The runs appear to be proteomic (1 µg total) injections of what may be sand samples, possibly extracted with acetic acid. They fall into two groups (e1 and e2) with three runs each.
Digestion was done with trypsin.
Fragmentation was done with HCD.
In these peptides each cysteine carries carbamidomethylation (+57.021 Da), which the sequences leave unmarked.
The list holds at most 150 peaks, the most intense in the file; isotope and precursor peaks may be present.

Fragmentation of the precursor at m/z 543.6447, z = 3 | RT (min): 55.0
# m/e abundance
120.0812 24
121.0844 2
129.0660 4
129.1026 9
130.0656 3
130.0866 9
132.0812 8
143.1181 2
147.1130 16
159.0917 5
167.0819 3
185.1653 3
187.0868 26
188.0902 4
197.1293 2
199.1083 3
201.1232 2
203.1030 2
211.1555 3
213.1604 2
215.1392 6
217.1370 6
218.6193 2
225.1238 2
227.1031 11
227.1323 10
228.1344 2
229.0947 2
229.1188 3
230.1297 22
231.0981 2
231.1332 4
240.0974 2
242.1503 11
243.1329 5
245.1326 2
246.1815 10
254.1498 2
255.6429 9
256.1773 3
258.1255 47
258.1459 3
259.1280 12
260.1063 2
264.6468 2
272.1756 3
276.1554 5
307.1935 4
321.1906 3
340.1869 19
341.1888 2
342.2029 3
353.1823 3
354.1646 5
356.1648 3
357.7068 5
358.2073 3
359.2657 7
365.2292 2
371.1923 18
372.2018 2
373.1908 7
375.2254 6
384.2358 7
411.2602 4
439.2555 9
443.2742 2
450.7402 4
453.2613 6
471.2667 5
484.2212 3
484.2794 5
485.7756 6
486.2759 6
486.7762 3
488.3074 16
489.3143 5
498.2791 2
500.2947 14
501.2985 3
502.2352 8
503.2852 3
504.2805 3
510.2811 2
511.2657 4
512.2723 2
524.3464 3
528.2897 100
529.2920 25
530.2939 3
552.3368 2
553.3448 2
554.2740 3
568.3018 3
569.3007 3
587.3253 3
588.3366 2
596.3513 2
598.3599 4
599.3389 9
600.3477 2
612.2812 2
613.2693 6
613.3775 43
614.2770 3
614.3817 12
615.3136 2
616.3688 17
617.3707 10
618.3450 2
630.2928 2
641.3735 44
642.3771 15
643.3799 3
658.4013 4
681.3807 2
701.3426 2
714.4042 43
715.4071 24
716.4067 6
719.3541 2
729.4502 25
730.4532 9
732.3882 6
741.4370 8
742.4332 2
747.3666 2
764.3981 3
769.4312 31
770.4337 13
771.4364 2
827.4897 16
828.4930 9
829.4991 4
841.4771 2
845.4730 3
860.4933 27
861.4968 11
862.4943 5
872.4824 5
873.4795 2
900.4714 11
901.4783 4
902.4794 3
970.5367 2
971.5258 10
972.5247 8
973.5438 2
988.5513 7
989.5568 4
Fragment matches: 147.11 y1 +K, 246.18 y2 +V, 359.27 y3 +I, 488.31 y4 +E, 616.37 y5 +Q, 729.45 y6 +L, 365.23 y6++, 860.49 y7 +M, 988.55 y8 +Q, 256.18 b2 +RV, 384.24 b3 +Q, 471.27 b4 +S, 528.29 b5 +G, 264.65 b5++, 641.37 b6 +I, 321.19 b6++, 769.43 b7 +Q, 900.47 b8 +M, 450.74 b8++, 129.10 y1-H2O, 130.09 y1-NH3, 598.36 y5-H2O, 599.34 y5-NH3, 970.54 y8-H2O, 971.53 y8-NH3, 485.78 y8-H2O++, 120.08 b2-NH3++, 453.26 b4-H2O, 227.13 b4-H2O++, 510.28 b5-H2O, 511.27 b5-NH3, 255.64 b5-H2O++, 498.28 b9-H2O++, 443.27 a4, 500.29 a5, 613.38 a6, 741.44 a7, 872.48 a8, 185.17 internal IV-CO, 213.16 internal IV, 215.14 internal EI-CO, 217.14 internal ML-CO, 225.12 internal EI-H2O, 228.13 internal VQ, 242.15 internal IQ, 243.13 internal EI, 245.13 internal ML, 258.15 internal SGI, 260.11 internal QM, 342.20 internal EIV, 353.18 internal LQE-H2O, 371.19 internal LQE, 373.19 internal IQM, 484.28 internal LQEI, 486.28 internal IQML, 502.24 internal MLQE, 489.31 y4 isotope, 501.30 a5 isotope, 512.27 b5-NH3 isotope, 529.29 b5 isotope, 530.29 b5 2nd isotope, 600.35 y5-NH3 isotope, 614.38 a6 isotope, 617.37 y5 isotope, 642.38 b6 isotope, 643.38 b6 2nd isotope, 730.45 y6 isotope, 770.43 b7 isotope, 771.44 b7 2nd isotope, 861.50 y7 isotope, 862.49 y7 2nd isotope, 873.48 a8 isotope, 901.48 b8 isotope, 902.48 b8 2nd isotope, 972.52 y8-NH3 isotope, 989.56 y8 isotope
ID: RVQSGIQMLQEIVK (99%)
Modifications: none
Calculated monoisotopic mass: 1627.9080 Da
Precursor mass error: +2.6 ppm
Bonds covered: 12 of 13
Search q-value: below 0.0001
Neutral mass: 1627.912 Da
Stretches of unproven order: R1-V2